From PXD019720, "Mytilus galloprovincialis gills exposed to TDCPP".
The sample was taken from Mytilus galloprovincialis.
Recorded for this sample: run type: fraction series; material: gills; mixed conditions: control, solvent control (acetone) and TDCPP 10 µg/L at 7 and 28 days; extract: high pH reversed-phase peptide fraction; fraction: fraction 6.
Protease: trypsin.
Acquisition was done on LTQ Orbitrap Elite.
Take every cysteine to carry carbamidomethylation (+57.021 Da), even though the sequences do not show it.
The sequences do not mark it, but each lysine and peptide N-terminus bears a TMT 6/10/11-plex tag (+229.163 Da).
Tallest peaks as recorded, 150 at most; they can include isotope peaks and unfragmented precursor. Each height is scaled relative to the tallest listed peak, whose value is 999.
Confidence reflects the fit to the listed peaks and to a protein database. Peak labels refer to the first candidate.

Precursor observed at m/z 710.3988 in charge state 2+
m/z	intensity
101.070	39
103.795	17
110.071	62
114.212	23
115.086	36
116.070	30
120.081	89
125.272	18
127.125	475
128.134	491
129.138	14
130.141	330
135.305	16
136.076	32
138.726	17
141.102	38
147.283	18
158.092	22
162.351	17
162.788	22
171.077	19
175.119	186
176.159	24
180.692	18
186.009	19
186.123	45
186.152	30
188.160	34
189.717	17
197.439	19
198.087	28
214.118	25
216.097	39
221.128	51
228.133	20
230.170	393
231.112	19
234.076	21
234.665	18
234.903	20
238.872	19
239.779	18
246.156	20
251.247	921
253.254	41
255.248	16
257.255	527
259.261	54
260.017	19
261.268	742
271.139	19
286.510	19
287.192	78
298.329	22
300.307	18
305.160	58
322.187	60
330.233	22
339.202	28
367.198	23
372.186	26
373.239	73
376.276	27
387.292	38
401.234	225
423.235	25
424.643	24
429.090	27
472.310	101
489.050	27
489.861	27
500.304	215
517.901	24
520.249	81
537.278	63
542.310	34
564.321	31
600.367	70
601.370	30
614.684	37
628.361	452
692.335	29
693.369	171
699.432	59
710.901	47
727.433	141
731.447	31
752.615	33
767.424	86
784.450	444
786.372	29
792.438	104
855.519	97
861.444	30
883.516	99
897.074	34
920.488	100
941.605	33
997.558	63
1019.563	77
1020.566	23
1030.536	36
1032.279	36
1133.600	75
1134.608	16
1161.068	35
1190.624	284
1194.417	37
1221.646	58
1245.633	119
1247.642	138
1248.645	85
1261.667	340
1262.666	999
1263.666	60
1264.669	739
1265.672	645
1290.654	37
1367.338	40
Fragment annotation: 175.119 = y1 +R, 322.187 = y2 +F, 423.235 = y3 +T, 537.278 = y4 +N, 693.369 = y6 +GV, 792.438 = y7 +V, 920.488 = y8 +Q, 1019.563 = y9 +V, 1133.600 = y10 +N, 287.192 = b1 +G, 401.234 = b2 +N, 500.304 = b3 +V, 628.361 = b4 +Q, 727.433 = b5 +V, 784.450 = b6 +G, 883.516 = b7 +V, 997.558 = b8 +N, 158.092 = y1-17, 305.160 = y2-17, 520.249 = y4-17, 767.424 = b6-17, 373.239 = a2, 472.310 = a3, 600.367 = a4, 699.432 = a5, 855.519 = a7, 271.139 = internal-GVN, 372.186 = internal-GVNT, 101.070 = imm Q, 120.081 = imm F, 230.170 = whole tag, 127.125 = reporter, 128.134 = reporter, 129.138 = reporter, 130.141 = reporter, 601.370 = a4+i, 1020.566 = y9+i, 1134.608 = y10+i
Best candidate: GNVQVGVNTFR (99%)
PTMs: only the fixed ones
Theoretical neutral mass: 1418.7833 Da
Matched intensity: 41%
Cleavages seen: 10 of 10
Observed mass: 1418.783 Da